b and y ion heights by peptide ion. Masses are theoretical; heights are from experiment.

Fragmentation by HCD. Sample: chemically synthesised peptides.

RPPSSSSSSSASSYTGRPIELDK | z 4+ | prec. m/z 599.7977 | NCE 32
147.113/19 y1+
254.161/6 b2+
262.140/18 y2+
263.143/2 b5++
306.659/4 b6++
350.175/5 b7++
375.224/13 y3+
393.691/8 b8++
397.884/1 y10+++
437.207/4 b9++
438.246/10 b4+
464.267/4 y8++
480.723/3 b10++
504.266/7 y4+
514.790/14 y9++
516.241/2 b11++
525.278/18 b5+
559.757/2 b12++
596.322/23 y10++
612.310/31 b6+
639.838/36 y11++
683.354/100 y12++
699.342/28 b7+
714.403/11 y6+
718.873/62 y13++
762.389/55 y14++
786.374/24 b8+
805.905/29 y15++
849.421/13 y16++
873.406/10 b9+
892.937/5 y17++
927.526/7 y8+
960.438/5 b10+
1028.573/9 y9+
1191.637/5 y10+
1278.669/3 y11+
1365.701/3 y12+

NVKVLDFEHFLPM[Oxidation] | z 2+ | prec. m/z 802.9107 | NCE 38
166.053/44 y1+
214.119/6 b2+
263.106/100 y2+
376.190/5 y3+
441.282/7 b4+
541.785/12 b9++
554.366/4 b5+
789.360/14 y6+
945.504/6 b8+

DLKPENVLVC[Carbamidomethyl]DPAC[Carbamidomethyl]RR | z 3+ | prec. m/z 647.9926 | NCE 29
175.119/2 y1+
229.118/1 b2+
330.174/16 y5++
357.213/1 b3+
454.266/1 b4+
517.237/1 y8++
562.288/1 y4+
573.779/1 y9++
623.313/1 y10++
642.319/4 b11++
659.341/9 y5+
680.335/4 y11++
744.856/3 y12++
774.368/1 y6+
793.382/100 y13++
796.420/1 b7+
857.430/5 y14++
934.398/1 y7+
1168.603/1 b10+
1283.630/2 b11+

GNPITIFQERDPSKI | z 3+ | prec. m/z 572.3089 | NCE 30
132.102/11 y1+
172.072/24 b2+
260.197/10 y2+
269.124/10 b3+
444.282/38 y4+
560.293/23 y9++
616.835/17 y10++
667.359/100 y11++
715.410/5 y6+
723.901/27 y12++
772.428/48 y13++
844.452/5 y7+
972.511/4 y8+
1119.579/12 y9+
1333.711/6 y11+

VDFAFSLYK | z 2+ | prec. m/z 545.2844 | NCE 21
147.113/11 y1+
215.103/65 b2+
310.176/8 y2+
362.171/14 b3+
433.208/6 b4+
438.237/29 y7++
510.292/14 y4+
657.361/40 y5+
728.398/36 y6+
875.466/100 y7+
990.493/37 y8+

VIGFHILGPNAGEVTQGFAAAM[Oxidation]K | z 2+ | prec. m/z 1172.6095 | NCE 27
270.181/6 b3+
294.148/22 y2+
365.185/20 y3+
436.222/20 y4+
507.260/11 y5+
554.309/62 b5+
667.393/100 b6+
711.349/12 y7+
780.477/86 b7+
837.498/43 b8+
839.408/15 y8+
839.417/15 y17++
845.949/8 b17++
919.483/9 b18++
940.456/16 y9+
964.488/28 y19++
1039.524/11 y10+
1048.594/7 b10+
1066.533/40 y21++
1119.631/13 b11+
1225.588/12 y12+
1305.695/8 b13+
1404.763/16 b14+
1505.811/7 b15+
1507.721/29 y15+
1564.742/69 y16+
1633.870/6 b16+
1677.827/38 y17+
1790.911/12 y18+
1908.997/9 b19+
1980.034/9 b20+